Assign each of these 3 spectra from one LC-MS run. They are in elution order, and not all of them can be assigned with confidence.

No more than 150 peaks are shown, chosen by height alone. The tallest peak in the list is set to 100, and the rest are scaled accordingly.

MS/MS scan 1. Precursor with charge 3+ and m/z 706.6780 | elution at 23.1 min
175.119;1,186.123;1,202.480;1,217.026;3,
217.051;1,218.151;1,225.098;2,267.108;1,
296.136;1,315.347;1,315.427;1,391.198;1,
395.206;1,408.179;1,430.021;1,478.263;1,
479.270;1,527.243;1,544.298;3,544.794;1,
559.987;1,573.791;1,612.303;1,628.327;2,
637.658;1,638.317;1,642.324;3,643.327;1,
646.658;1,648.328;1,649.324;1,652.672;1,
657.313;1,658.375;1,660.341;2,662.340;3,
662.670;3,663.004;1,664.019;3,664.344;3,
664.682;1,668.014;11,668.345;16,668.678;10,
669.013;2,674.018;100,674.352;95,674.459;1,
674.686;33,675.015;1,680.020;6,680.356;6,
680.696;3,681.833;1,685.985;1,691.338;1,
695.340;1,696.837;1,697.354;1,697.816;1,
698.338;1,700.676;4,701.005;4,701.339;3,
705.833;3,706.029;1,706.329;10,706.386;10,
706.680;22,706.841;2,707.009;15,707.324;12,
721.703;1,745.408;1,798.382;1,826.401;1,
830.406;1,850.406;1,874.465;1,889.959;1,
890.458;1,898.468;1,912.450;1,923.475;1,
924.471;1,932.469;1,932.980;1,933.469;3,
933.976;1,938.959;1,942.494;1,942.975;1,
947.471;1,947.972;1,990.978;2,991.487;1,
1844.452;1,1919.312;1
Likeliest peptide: HSAVQRQGS[Phospho]GRESPSLVSR (low); or HSAVQRQGSGRES[Phospho]PSLVSR (very low)
These differ only in where the modification sits.
Neutral mass: 2117.012 Da
Labelled peaks (top candidate): 175.119 = y1 | 874.465 = y8 | 544.298 = y10²⁺ | 798.382 = y14²⁺ | 947.471 = y17²⁺ | 990.978 = y18²⁺ | 225.098 = b2 | 296.136 = b3 | 395.206 = b4 | 938.959 = y17-NH3²⁺ | 662.340 = b6-NH3 | 933.469 = b9-H3PO4 | 638.317 = b12-H3PO4²⁺ | 681.833 = b13-H3PO4²⁺ | 923.475 = b18-H3PO4²⁺ | 674.018 = prec-H3PO4³⁺ | 700.676 = prec-H2O³⁺ | 706.680 = prec³⁺ | 544.794 = y10²⁺ iso1 | 674.352 = prec-H3PO4³⁺ iso1 | 674.686 = prec-H3PO4³⁺ iso2 | 675.015 = prec-H3PO4³⁺ iso3 | 701.005 = prec-H2O³⁺ iso1 | 701.339 = prec-H2O³⁺ iso2 | 707.009 = prec³⁺ iso1 | 947.972 = y17²⁺ iso1 | 991.487 = y18²⁺ iso1

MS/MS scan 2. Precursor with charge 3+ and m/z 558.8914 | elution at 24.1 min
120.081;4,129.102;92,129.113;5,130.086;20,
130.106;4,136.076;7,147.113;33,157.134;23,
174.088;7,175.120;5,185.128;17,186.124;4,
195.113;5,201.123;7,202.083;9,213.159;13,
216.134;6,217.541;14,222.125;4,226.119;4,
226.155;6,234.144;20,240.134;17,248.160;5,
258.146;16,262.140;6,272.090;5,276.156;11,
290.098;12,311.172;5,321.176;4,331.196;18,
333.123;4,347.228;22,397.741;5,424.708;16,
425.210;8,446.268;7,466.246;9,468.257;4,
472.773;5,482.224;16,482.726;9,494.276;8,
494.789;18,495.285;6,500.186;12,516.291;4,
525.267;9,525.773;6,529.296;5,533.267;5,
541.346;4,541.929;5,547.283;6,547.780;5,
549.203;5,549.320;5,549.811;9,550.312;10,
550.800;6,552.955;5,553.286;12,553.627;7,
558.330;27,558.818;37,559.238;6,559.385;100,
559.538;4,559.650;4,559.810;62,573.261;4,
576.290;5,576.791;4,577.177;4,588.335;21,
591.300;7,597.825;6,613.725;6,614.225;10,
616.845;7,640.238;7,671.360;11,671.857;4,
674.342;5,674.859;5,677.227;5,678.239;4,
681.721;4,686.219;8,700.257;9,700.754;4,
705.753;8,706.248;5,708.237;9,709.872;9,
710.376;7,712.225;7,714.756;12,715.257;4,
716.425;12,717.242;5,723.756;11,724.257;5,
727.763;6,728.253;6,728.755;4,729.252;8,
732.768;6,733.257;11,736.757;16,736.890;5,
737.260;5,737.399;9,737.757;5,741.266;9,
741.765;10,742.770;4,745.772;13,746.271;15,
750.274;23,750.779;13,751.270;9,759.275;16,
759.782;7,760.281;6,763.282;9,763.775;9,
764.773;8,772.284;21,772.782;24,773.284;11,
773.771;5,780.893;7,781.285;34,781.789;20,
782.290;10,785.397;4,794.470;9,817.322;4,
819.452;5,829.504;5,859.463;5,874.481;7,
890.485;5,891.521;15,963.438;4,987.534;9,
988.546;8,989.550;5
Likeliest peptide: IAMENDDGRTEEEK + a calcium ion in place of two protons (+37.947 Da) (site open) (low)
Neutral mass: 1673.652 Da
Labelled peaks: 147.113 = y1 | 276.156 = y2 | 424.708 = y7²⁺ | 963.438 = y8 | 482.224 = y8²⁺ | 745.772 = y12²⁺ | 781.285 = y13²⁺ | 185.128 = b2 | 712.225 = b6 | 700.257 = b12²⁺ | 129.102 = y1-H2O | 130.086 = y1-NH3 | 258.146 = y2-H2O | 736.757 = y12-H2O²⁺ | 772.284 = y13-H2O²⁺ | 772.782 = y13-NH3²⁺ | 157.134 = a2 | 129.113 = imm(R) | 130.106 = y1-H2O iso1 | 425.210 = y7²⁺ iso1 | 482.726 = y8²⁺ iso1 | 700.754 = b12²⁺ iso1 | 737.260 = y12-H2O²⁺ iso1 | 737.757 = y12-H2O²⁺ iso2 | 746.271 = y12²⁺ iso1 | 773.284 = y13-NH3²⁺ iso1 | 781.789 = y13²⁺ iso1 | 782.290 = y13²⁺ iso2

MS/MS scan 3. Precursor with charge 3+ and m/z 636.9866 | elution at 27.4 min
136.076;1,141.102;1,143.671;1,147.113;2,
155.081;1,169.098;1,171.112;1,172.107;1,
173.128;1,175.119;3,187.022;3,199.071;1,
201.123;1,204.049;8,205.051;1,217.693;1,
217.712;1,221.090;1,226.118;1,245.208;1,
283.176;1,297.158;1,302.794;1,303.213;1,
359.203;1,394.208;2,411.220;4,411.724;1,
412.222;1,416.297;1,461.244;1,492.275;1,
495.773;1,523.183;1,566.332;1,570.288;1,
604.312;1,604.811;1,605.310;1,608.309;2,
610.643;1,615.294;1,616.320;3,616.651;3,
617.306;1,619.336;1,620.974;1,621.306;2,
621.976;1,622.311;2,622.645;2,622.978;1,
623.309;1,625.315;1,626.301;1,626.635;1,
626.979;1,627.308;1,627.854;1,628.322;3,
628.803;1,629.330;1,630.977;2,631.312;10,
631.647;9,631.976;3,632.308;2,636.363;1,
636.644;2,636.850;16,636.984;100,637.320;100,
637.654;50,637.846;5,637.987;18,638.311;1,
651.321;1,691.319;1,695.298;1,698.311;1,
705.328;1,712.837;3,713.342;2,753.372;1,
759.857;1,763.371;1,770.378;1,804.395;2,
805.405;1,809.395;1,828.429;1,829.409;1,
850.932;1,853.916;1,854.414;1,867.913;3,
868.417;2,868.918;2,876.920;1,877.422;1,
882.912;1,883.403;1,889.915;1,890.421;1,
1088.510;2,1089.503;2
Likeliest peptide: LGSGR[Methyl]GTGQMEGRFTGQR (low)
Neutral mass: 1907.938 Da
Labelled peaks: 175.119 = y1 | 461.244 = y4 | 608.309 = y5 | 411.220 = y7²⁺ | 712.837 = y13²⁺ | 171.112 = b2 | 828.429 = b9 | 1088.510 = b11 | 651.321 = b13²⁺ | 867.913 = b17²⁺ | 804.395 = y7-NH3 | 889.915 = y17-NH3²⁺ | 297.158 = b4-H2O | 630.977 = prec-H2O³⁺ | 631.312 = prec-NH3³⁺ | 636.984 = prec³⁺ | 411.724 = y7²⁺ iso1 | 412.222 = y7²⁺ iso2 | 631.647 = prec-NH3³⁺ iso1 | 631.976 = prec-NH3³⁺ iso2 | 632.308 = prec-NH3³⁺ iso3 | 637.320 = prec³⁺ iso1 | 637.654 = prec³⁺ iso2 | 637.987 = prec³⁺ iso3 | 713.342 = y13²⁺ iso1 | 805.405 = y7-NH3 iso1 | 868.417 = b17²⁺ iso1 | 868.918 = b17²⁺ iso2 | 890.421 = y17-NH3²⁺ iso1

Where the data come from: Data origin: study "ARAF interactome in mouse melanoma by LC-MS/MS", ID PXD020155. Biological source: Mus musculus. The sample: strain: NRAS-mutated mouse melanoma cells; material: cultured melanoma cells; medium: HAM F-12 with 10% fetal bovine serum; extract: anti-ARAF immunoprecipitation, on-bead tryptic digest. Proteins were cut into peptides with trypsin. Measured on Q Exactive HF-X (HCD).